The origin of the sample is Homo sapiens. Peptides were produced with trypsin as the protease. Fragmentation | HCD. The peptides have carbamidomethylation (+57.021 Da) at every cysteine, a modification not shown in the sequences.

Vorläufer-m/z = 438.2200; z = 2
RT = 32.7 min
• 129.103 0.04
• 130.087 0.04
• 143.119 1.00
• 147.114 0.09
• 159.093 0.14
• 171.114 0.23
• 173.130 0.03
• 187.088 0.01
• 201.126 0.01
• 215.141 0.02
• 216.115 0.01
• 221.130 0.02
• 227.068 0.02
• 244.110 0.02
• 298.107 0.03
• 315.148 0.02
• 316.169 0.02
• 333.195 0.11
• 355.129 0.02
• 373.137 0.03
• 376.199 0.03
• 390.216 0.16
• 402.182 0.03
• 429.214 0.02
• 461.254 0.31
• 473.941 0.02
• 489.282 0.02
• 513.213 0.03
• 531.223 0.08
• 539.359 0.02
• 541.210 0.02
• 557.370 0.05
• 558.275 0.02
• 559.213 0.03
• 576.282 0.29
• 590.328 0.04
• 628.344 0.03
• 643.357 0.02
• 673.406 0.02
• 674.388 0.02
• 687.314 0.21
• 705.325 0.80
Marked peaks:
147.11: y1 +K
333.20: y2 +W
390.22: y3 +G
461.25: y4 +A
576.28: y5 +D
705.33: y6 +Q(deam)
171.11: b2 +GL
129.10: y1-H2O
130.09: y1-NH3
316.17: y2-NH3
558.28: y5-H2O
687.31: y6-H2O
143.12: a2
429.21: precursor-H2O^2
216.12: int GW-CO
244.11: int GW
315.15: int AGW
373.14: int Q(deam)DAG
159.09: immonium W
Peptide candidates:
1. GLQ(deam)DAGWK, very high
Modifications: deamidation on Q3
Elemental formula: C39H58N10O13
Theoretical neutral mass: 874.4185 Da
Explained intensity: 85%
Cleavages seen: 6 of 7
Source protein: RUS family member 1 (RUSF1, Q96GQ5)
Organism: Homo sapiens
Order taken from the database: G1-L2